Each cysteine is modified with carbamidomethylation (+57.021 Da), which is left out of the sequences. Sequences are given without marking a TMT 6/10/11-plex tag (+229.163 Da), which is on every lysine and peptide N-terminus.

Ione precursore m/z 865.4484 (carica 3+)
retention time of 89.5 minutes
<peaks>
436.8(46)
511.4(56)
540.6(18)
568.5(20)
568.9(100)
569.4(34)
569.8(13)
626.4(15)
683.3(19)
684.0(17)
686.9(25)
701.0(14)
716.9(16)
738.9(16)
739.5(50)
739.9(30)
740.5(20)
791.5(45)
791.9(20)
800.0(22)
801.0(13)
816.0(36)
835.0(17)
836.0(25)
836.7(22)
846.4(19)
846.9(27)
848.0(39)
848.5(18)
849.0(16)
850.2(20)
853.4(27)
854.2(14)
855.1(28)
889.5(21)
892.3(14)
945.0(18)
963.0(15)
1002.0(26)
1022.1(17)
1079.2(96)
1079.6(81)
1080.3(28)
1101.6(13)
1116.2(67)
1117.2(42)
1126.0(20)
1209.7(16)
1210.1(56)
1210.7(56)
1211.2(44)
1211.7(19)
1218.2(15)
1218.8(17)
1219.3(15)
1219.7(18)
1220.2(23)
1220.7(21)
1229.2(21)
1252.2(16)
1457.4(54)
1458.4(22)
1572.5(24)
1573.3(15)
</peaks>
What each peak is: y3 = 436.8 | y6^2 = 511.4 | y7^2 = 568.9 | y8 = 1252.2 | y9^2 = 683.3 | y10^2 = 739.5 | y13^2 = 889.5 | y16^3 = 716.9 | b4 = 686.9 | b5 = 816.0 | b8 = 1116.2 | b9 = 1229.2 | b11 = 1457.4 | b12 = 1572.5 | b15^2 = 1079.2 | b17^2 = 1210.1 | b8 isotope = 1117.2 | b11 isotope = 1458.4 | b12 isotope = 1573.3
Peptide matches:
#1 DTLQEANDILN[Deamidated]N[Deamidated]LKDFDR, about even, 50%
#2 DTLQEAN[Deamidated]DILN[Deamidated]NLKDFDR, less likely, 25%
#3 DTLQEAN[Deamidated]DILNN[Deamidated]LKDFDR, less likely, 15%
These differ only in where the modification sits.
Neutral mass: 2593.323 Da

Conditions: Organism of origin: Homo sapiens. Experimental condition: material: lens capsule; fraction: 21% acetonitrile elution step. Proteins were digested with trypsin. The mass spectrometer used was Orbitrap Fusion, with CID as the fragmentation method. Fragment m/z values are accurate only to about 0.5.